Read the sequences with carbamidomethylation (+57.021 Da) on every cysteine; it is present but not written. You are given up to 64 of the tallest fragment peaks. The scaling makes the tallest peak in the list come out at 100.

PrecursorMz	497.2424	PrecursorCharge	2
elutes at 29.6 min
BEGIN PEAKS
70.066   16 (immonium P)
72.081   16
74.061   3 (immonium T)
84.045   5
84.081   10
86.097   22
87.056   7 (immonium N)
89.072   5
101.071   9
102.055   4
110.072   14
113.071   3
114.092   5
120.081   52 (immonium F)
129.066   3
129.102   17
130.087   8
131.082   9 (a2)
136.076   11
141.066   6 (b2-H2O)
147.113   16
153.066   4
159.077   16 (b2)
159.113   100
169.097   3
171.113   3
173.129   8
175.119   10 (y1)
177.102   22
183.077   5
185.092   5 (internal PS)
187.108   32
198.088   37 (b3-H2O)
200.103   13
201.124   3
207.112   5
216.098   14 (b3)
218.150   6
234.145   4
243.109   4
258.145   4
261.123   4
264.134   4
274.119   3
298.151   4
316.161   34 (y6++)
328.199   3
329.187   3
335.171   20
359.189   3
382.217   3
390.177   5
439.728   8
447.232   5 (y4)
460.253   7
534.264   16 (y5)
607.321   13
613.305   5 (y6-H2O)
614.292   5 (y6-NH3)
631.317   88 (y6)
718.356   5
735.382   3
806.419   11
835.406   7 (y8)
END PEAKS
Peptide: ASGFPSTNGR
Chance of being right: 99%
Monoisotopic mass: 992.4676 Da
Mass error: +2.7 ppm
Backbone bonds with an ion: 6 of 9
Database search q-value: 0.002
Source protein: Secreted protein (CELE_Y37D8A.19, Q9XWU9)
Precursor neutral mass: 992.470 Da
Order taken from the database: A1-S2, T7-G9

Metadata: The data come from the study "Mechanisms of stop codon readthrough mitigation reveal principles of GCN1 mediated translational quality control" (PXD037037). The study covers Caenorhabditis elegans and Homo sapiens. Proteins were proteolysed with trypsin. The spectra come from Q Exactive HF, and fragmentation was by HCD.